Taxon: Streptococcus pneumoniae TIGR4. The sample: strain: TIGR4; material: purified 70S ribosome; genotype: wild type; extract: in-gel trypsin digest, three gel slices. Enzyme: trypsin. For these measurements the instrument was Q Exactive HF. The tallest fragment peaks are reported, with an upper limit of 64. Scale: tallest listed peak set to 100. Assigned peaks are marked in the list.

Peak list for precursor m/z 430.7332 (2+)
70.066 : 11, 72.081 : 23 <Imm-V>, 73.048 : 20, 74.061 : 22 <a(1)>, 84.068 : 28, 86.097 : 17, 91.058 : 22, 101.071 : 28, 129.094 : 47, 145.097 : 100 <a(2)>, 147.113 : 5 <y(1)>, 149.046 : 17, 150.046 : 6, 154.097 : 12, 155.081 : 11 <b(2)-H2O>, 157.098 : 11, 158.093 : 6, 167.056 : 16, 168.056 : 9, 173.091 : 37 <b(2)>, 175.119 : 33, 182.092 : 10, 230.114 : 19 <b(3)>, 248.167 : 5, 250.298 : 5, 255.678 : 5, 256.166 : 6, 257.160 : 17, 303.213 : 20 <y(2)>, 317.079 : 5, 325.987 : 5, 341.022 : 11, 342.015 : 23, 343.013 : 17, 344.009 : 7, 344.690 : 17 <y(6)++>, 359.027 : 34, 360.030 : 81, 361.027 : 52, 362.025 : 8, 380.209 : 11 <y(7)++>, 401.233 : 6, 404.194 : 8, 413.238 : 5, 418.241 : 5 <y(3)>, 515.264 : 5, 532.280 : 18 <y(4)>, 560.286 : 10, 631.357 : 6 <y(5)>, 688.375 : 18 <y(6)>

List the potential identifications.
1. TAGVNDRK, probability 99%

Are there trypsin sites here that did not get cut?
1 left uncut: after R7.

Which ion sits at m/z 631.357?
m/z 631.357 corresponds to y(5), i.e. the last 5 residues (VNDRK), charge 1+.

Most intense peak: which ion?
Assignment for m/z 145.097: a(2), i.e. the first 2 residues (TA), charge 1+, minus CO.

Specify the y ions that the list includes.
y1, y2, y3, y4, y5, y6 and y7.